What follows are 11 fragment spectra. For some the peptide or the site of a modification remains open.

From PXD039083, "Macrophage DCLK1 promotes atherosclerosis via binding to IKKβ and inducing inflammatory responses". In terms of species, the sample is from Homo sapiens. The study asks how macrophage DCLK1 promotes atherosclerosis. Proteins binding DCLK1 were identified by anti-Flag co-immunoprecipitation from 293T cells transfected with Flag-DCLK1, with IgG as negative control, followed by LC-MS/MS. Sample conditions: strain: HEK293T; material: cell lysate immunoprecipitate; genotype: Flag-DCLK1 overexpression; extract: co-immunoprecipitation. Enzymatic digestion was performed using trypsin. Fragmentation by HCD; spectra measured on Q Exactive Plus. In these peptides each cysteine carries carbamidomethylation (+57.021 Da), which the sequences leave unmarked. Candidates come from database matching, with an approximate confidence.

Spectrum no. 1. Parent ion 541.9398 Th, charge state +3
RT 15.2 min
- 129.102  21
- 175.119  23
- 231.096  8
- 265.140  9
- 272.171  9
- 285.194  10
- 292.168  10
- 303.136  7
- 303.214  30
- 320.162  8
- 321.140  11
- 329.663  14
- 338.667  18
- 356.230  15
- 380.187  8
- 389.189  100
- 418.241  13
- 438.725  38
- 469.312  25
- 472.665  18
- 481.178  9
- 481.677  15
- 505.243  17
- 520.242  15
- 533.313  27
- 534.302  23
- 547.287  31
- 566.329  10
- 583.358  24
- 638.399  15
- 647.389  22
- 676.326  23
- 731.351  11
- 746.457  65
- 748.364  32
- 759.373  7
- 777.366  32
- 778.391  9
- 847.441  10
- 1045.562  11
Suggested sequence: QVTAYNAVNNSTVSR, very weak, 35%; SAISKTAESSGGPSTSR isolated at M+1, very weak, 15%
More than one sequence is compatible with the scan.
Matched peaks for the leading candidate:
m/z 389.189: y7²⁺
m/z 438.725: y8²⁺
m/z 748.364: b7
m/z 175.119: y1
m/z 847.441: b8
m/z 380.187: y7-H2O²⁺
m/z 759.373: y7-H2O

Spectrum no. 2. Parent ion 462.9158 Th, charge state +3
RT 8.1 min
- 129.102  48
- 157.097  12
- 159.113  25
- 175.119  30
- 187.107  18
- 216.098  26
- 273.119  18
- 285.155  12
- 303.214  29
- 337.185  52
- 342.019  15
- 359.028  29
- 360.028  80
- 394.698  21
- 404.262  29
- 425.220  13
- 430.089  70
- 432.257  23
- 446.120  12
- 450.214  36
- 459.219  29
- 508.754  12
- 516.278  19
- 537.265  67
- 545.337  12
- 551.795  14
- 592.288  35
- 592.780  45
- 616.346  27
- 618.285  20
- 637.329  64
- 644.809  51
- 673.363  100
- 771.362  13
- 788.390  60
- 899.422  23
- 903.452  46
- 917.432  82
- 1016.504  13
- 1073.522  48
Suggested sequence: IGNAKGDDALEKR, very strong, 99%
Matched peaks:
m/z 637.329: y12²⁺
m/z 903.452: y8
m/z 175.119: y1
m/z 303.214: y2
m/z 432.257: y3
m/z 516.278: y9²⁺
m/z 551.795: y10²⁺
m/z 771.362: b8
m/z 425.220: y12³⁺
m/z 545.337: y4
m/z 285.155: b3

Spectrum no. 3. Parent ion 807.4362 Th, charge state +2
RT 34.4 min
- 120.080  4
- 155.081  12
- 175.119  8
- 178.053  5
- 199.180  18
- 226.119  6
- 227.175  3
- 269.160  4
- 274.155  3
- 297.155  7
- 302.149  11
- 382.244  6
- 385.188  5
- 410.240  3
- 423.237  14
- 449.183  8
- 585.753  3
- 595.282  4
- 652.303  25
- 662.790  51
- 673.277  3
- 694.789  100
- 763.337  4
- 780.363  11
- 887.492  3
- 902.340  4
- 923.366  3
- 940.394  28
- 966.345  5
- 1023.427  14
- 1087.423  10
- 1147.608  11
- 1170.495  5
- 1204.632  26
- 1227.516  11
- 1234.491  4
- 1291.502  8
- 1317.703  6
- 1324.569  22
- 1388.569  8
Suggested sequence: APGAIGPYSQAVLVDR, strong, 90%
Matched peaks:
m/z 1204.632: y11
m/z 1147.608: y10
m/z 175.119: y1
m/z 297.155: b4
m/z 226.119: b3
m/z 382.244: a5
m/z 1317.703: y12
m/z 269.160: a4
m/z 887.492: y8
m/z 410.240: b5

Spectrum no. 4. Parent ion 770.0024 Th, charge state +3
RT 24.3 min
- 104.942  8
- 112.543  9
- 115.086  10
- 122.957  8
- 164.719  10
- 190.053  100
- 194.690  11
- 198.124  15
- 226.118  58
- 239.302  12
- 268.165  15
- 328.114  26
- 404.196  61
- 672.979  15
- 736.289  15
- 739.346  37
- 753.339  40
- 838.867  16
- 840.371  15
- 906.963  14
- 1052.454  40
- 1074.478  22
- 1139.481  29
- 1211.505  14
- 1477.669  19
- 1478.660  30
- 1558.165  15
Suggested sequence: (ac)-M(ox)ETDAPQPGLASPDSPHDPCK, strong, 90%
Matched peaks:
m/z 190.053: b1
m/z 404.196: y3
m/z 226.118: int. PQ
m/z 753.339: y6
m/z 1052.454: y9
m/z 739.346: y14²⁺
m/z 1139.481: y10
m/z 1477.669: y14
m/z 198.124: int. PQ-CO
m/z 840.371: y7
m/z 268.165: int. PGL

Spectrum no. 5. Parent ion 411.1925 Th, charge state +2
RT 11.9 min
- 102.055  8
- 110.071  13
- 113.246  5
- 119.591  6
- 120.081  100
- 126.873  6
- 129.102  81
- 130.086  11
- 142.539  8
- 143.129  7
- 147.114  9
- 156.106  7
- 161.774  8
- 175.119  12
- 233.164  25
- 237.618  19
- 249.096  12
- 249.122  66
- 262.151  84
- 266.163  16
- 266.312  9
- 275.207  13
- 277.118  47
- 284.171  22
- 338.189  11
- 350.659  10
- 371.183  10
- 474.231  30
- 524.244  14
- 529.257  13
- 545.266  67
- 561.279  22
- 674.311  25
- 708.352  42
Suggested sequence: FEAPDSR, very strong, 98%
Matched peaks:
m/z 120.081: Imm-F
m/z 262.151: y2
m/z 545.266: y5
m/z 249.122: a2
m/z 277.118: b2
m/z 474.231: y4
m/z 674.311: y6
m/z 237.618: y4²⁺
m/z 175.119: y1
m/z 102.055: Imm-E

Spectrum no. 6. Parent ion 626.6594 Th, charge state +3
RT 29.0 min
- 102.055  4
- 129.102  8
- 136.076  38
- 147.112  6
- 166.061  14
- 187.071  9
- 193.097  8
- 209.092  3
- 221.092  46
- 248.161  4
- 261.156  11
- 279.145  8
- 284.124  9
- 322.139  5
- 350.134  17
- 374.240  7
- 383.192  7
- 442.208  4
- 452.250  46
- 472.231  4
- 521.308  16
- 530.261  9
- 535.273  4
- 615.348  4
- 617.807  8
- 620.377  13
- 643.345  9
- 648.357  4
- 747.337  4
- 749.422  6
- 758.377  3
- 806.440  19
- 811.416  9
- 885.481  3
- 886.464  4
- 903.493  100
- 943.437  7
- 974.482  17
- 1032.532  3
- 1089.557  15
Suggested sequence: ADPAIKEPLPVEDVCPK, strong, 90%
Matched peaks:
m/z 187.071: b2
m/z 284.124: b3
m/z 129.102: y1-H2O
m/z 147.112: y1
m/z 472.231: y8²⁺
m/z 747.337: y6
m/z 102.055: Imm-E

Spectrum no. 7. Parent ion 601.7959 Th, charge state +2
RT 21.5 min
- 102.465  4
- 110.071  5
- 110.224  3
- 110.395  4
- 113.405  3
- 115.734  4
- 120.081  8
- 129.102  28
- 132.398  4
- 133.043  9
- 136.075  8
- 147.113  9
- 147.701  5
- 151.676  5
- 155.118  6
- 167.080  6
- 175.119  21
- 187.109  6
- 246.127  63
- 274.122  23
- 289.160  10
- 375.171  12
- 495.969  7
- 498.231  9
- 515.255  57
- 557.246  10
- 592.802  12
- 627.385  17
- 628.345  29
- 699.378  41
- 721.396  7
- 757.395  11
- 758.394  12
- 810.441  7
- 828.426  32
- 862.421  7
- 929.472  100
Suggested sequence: CLTEALPENR, very strong, 99%
Matched peaks:
m/z 929.472: y8
m/z 246.127: a2
m/z 515.255: y4
m/z 699.378: y6
m/z 828.426: y7
m/z 628.345: y5
m/z 274.122: b2
m/z 175.119: y1
m/z 375.171: b3
m/z 557.246: b5-H2O
m/z 289.160: y2
m/z 498.231: y4-NH3
m/z 133.043: a1

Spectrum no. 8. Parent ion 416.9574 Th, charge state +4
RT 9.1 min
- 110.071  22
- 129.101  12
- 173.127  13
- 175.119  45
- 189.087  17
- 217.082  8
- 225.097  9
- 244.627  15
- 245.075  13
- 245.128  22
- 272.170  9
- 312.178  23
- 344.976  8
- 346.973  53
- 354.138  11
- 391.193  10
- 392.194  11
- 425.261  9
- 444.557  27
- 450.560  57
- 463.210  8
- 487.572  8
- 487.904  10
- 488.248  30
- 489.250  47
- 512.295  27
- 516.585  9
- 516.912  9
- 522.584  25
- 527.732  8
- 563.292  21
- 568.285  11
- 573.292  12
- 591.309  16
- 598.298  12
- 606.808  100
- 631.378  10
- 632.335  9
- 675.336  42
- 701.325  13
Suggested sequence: VSEHSGGRDLDSLHR, very strong, 99%
Matched peaks:
m/z 606.808: y11²⁺
m/z 450.560: y12³⁺
m/z 175.119: y1
m/z 675.336: y12²⁺
m/z 512.295: y4
m/z 522.584: y14³⁺
m/z 312.178: y2
m/z 110.071: Imm-H
m/z 563.292: y10²⁺
m/z 189.087: int. SE-CO
m/z 598.298: y11-NH3²⁺
m/z 354.138: int. SEH
m/z 392.194: y14⁴⁺
m/z 425.261: y3
m/z 225.097: int. HS
m/z 217.082: int. SE
m/z 463.210: b9²⁺

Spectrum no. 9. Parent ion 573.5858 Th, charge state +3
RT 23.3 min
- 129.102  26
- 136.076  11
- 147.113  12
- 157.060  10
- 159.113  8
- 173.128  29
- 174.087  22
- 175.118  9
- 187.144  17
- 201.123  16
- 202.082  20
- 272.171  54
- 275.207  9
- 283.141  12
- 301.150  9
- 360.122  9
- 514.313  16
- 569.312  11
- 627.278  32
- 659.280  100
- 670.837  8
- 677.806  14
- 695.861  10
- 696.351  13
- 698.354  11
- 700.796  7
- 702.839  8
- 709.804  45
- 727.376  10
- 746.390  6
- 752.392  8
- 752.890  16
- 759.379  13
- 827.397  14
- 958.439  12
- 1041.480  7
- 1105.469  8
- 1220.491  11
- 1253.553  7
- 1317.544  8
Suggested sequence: NSVTPDM(ox)MEEMYKK, strong, 95%; NSVTPDMM(ox)EEMYKK, very weak, 5%
Localization is not certain.
Matched peaks for the leading candidate:
m/z 659.280: y10²⁺
m/z 709.804: y11²⁺
m/z 627.278: y10-CH4SO²⁺
m/z 173.128: int. VT-CO
m/z 129.102: y1-H2O
m/z 174.087: a2
m/z 202.082: b2
m/z 201.123: int. VT
m/z 827.397: y6
m/z 677.806: y11-CH4SO²⁺
m/z 958.439: y7
m/z 147.113: y1
m/z 283.141: b3-H2O
m/z 136.076: Imm-Y
m/z 569.312: y4
m/z 698.354: y5
m/z 1220.491: y9
m/z 360.122: int. PDM(ox)
m/z 275.207: y2
m/z 301.150: b3
m/z 1105.469: y8
m/z 1317.544: y10
m/z 700.796: y11-H2O²⁺
m/z 1041.480: y8-CH4SO
m/z 1253.553: y10-CH4SO

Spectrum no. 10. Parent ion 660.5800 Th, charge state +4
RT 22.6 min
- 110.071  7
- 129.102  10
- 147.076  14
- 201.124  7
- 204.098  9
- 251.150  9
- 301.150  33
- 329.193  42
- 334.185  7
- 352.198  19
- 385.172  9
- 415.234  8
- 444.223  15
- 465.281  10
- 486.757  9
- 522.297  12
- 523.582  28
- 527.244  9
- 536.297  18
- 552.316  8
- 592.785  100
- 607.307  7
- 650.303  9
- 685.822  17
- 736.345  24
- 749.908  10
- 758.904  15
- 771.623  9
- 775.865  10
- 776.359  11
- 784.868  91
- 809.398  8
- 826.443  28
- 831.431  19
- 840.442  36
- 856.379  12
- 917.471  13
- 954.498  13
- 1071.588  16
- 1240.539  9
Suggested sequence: LTHLSYKEVPTADPTGVDRDDGPR, strong, 90%
Matched peaks:
m/z 592.785: y11²⁺
m/z 784.868: y15²⁺
m/z 329.193: y3
m/z 523.582: y15³⁺
m/z 826.443: b7-NH3
m/z 736.345: y14²⁺
m/z 352.198: b3
m/z 536.297: b9²⁺
m/z 685.822: y13²⁺
m/z 1071.588: b9
m/z 444.223: y4
m/z 954.498: b8-H2O
m/z 776.359: y15-NH3²⁺
m/z 775.865: y15-H2O²⁺
m/z 465.281: b4
m/z 650.303: y12²⁺
m/z 486.757: b8²⁺
m/z 385.172: int. PTAD
m/z 251.150: int. HL
m/z 552.316: b5
m/z 110.071: Imm-H
m/z 334.185: b3-H2O
m/z 201.124: int. LS

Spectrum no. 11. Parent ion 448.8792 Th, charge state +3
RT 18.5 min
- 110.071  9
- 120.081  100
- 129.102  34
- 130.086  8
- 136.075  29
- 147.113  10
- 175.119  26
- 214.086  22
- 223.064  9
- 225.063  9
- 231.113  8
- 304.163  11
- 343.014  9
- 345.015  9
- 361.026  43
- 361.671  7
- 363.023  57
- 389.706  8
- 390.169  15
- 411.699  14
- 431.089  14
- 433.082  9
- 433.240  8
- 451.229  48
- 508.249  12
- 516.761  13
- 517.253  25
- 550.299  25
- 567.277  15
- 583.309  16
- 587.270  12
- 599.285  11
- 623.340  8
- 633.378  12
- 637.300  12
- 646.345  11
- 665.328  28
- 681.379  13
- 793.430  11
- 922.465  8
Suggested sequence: FM(ox)QEKDVFER, very strong, 99%
Matched peaks:
m/z 120.081: Imm-F
m/z 451.229: y3
m/z 665.328: y5
m/z 175.119: y1
m/z 550.299: y4
m/z 517.253: y8-NH3²⁺
m/z 516.761: y8-H2O²⁺
m/z 599.285: y9²⁺
m/z 304.163: y2
m/z 793.430: y6
m/z 231.113: b2-CH4SO
m/z 922.465: y7